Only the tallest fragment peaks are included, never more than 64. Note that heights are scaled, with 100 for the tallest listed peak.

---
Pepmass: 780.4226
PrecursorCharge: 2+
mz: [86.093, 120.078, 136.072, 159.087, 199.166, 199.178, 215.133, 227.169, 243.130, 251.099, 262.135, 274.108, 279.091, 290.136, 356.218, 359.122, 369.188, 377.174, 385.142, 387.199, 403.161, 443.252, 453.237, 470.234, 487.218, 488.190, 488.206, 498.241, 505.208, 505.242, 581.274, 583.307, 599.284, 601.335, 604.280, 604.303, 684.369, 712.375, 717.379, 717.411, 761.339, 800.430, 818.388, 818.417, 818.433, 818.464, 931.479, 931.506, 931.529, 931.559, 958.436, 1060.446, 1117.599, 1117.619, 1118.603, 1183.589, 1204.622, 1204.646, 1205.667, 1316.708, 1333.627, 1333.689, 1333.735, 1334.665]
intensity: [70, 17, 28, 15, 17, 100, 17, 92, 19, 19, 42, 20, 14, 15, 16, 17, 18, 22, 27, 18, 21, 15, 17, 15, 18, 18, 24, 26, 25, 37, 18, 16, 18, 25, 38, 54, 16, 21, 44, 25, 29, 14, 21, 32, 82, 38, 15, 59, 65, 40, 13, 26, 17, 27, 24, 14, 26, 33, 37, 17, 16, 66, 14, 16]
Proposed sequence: LLESWLTLVQDDK 99%
Molecular formula: C71H114N16O23 | Error: +4.1 ppm | Explained intensity: 34% | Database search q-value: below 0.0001 | Source protein: Exportin-4 (XPO4, Q9C0E2) | Species: Homo sapiens | Observed mass: 1558.831 Da | Order taken from the database: V9-D11, D12-K13
Annotated peaks:
a2 199.178
y2 262.135
b3 356.218
int. QDD 359.122
int. ESW 403.161
b4 443.252
y4-18 487.218
y4-17 488.206
y5 604.303
y6 717.379
y7-18 800.430
y7 818.433
y8 931.506
y9 1117.599
y10 1204.622
y11 1333.689

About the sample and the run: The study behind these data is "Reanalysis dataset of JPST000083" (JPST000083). The biological material was derived from Homo sapiens. Recorded for this sample: strain: 414C2 induced pluripotent stem cell line; material: cells. Proteins were cut into peptides with trypsin. For these measurements the instrument was TripleTOF 5600.